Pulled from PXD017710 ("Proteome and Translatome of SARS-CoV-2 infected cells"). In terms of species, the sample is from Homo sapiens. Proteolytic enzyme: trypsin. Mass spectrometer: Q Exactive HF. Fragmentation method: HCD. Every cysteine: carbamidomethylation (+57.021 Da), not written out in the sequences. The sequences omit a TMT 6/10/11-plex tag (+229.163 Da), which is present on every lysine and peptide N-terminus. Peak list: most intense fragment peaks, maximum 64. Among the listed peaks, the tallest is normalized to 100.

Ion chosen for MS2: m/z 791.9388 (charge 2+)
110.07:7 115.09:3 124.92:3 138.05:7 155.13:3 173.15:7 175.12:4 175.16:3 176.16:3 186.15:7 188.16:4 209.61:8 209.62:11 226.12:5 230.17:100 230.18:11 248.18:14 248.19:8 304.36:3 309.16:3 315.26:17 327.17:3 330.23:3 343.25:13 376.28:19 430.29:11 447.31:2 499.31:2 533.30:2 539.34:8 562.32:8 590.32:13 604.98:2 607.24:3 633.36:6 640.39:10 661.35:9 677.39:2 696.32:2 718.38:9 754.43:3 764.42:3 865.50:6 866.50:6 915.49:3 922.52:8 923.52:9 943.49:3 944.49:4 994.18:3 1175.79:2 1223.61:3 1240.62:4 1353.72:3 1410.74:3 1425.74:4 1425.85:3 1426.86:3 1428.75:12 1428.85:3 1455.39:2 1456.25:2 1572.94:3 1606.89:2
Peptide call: ISCAGPQTYK
Conf.: 0.99
Modifications: only the fixed ones
Chemical formula: C64[13C]8H117N15[15N]2O20S
Precursor error: +2.5 ppm
Bond coverage: 8 of 9
Protein match: Zinc finger RNA-binding protein (ZFR, Q96KR1)
Stretches of unproven order: P6-Q7
Peak assignments: 226.12 internal AGP | 230.17 intact tag | 309.16 internal PQT-H2O | 315.26 a1 | 327.17 internal PQT | 343.25 b1 | 376.28 y1 | 430.29 b2 | 539.34 y2 | 562.32 a3 | 590.32 b3 | 633.36 a4 | 640.39 y3 | 661.35 b4 | 718.38 b5 | 865.50 y5 | 866.50 y5 isotope | 915.49 a7 | 922.52 y6 | 923.52 y6 isotope | 943.49 b7 | 1240.62 y9